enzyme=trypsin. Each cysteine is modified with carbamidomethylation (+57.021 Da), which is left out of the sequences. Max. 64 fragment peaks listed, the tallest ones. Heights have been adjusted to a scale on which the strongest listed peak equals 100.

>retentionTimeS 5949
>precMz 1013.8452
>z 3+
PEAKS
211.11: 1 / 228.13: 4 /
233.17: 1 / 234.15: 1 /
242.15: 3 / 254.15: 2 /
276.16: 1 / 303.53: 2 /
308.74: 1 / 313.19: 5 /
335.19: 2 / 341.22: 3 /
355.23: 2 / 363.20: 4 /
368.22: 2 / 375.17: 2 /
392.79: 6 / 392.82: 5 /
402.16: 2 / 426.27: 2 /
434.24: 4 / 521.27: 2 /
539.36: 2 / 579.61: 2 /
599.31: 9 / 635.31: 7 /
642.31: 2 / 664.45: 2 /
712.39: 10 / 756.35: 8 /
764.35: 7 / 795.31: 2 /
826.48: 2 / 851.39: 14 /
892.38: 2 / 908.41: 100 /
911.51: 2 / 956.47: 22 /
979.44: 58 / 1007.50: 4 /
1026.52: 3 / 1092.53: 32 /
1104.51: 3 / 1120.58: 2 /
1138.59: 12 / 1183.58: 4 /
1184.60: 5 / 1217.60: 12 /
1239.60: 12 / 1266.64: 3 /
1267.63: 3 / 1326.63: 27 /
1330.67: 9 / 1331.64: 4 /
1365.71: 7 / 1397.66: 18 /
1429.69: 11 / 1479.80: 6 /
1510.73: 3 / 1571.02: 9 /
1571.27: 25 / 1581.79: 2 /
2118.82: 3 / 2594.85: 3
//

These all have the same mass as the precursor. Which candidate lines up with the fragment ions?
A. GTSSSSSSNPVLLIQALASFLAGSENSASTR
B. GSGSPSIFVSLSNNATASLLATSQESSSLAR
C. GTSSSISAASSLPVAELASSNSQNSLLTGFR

GTSSSSSSNPVLLIQALASFLAGSENSASTR, labeled A.

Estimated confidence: 99%
Explained peaks: 276.16 is y2, 363.20 is y3, 434.24 is y4, 521.27 is y5, 635.31 is y6, 764.35 is y7, 851.39 is y8, 908.41 is y9, 979.44 is y10, 1092.53 is y11, 1239.60 is y12, 1326.63 is y13, 1397.66 is y14, 1510.73 is y15, 1581.79 is y16, 795.31 is b9, 1104.51 is b12, 1217.60 is b13, 1330.67 is b14, 402.16 is b5-H2O, 242.15 is IQ internal, 313.19 is IQA internal, 355.23 is LIQ internal, 426.27 is LIQA internal